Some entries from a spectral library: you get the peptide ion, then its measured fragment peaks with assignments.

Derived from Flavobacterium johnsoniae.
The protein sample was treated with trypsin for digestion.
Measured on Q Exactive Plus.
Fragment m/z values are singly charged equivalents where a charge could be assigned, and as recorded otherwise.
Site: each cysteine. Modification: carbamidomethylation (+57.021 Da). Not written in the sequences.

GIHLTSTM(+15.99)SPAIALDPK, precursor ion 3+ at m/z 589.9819
129.1021   38% (y1-H2O); 132.6365   6%
133.0606   16%; 136.0754   22%
142.5356   7%; 143.1172   7% (a2)
144.0765   6%; 147.1120   17% (y1)
147.1969   7%; 167.2514   6%
169.0964   17%; 171.0763   6%
178.0528   14%; 199.0298   7%
201.1229   9%; 210.0251   16%
214.0987   10%; 228.1338   7%
234.7213   7%; 244.1654   100% (y2)
256.1298   43% (int. SPA); 257.1602   19%
290.1612   9% (b3-H2O); 308.1701   11% (b3)
324.0776   6%; 325.1498   59%
326.1533   83%; 328.6784   7%
334.1804   8%; 343.1608   32%
359.1913   7% (y3); 372.1955   7%
388.2076   15%; 413.2381   15% (int. IALD)
439.2361   27%; 543.3138   17% (y5)
581.3309   12% (int. PAIALD); 656.3936   13% (y6)
692.3746   10% (b7-H2O); 727.4243   12% (y7)
756.2487   8%; 771.3819   8%
824.4865   33% (y8); 937.4649   10%
1459.1101   8%; 1526.7102   8%
How sure: 0.99

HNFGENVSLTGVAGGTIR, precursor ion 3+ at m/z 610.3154
129.1023   8%; 136.0758   11%
143.1183   3%; 144.0769   3%
167.0550   4%; 173.1283   4% (int. SL-CO)
175.1188   7% (y1); 187.1432   2% (int. LT-CO)
197.1285   5% (int. LT-H2O); 200.1391   3%
201.1236   3% (int. SL); 212.1390   2%
215.1391   23% (int. LT); 216.0977   2% (int. GGT)
221.0842   5%; 239.0950   19%
243.1339   15%; 252.1089   11% (b2)
257.1609   7%; 258.1432   2% (int. TGV)
284.1585   5%; 285.0096   7%
299.0616   19%; 341.1837   2%
353.1823   3%; 355.0694   100%
373.0805   6%; 385.6839   2%
399.1772   3% (b3); 415.0368   9%
418.9955   5%; 446.2717   9% (y4)
453.1846   3%; 456.1998   3% (b4)
476.7379   3%; 503.2934   52% (y5)
532.2574   2%; 574.3311   63% (y6)
585.2401   12% (b5); 600.2526   3%
604.3075   3% (precursor-H2O 3+); 673.3992   15% (y7)
699.2836   44% (b6); 714.2965   4%
730.4203   60% (y8); 763.3115   3%
798.3523   31% (b7); 831.4683   52% (y9)
850.3499   10%; 867.3752   59% (b8-H2O)
877.3553   13%; 885.3848   36% (b8)
944.5573   13% (y10); 948.4307   4%
976.4325   6%; 980.4572   10% (b9-H2O)
998.4685   7% (b9); 1013.5737   4% (y11-H2O)
1031.5828   8% (y11); 1081.5028   10% (b10-H2O)
1099.5182   4% (b10); 1138.5305   14% (b11-H2O)
1156.5336   15% (b11); 1543.7441   6%
How sure: 0.99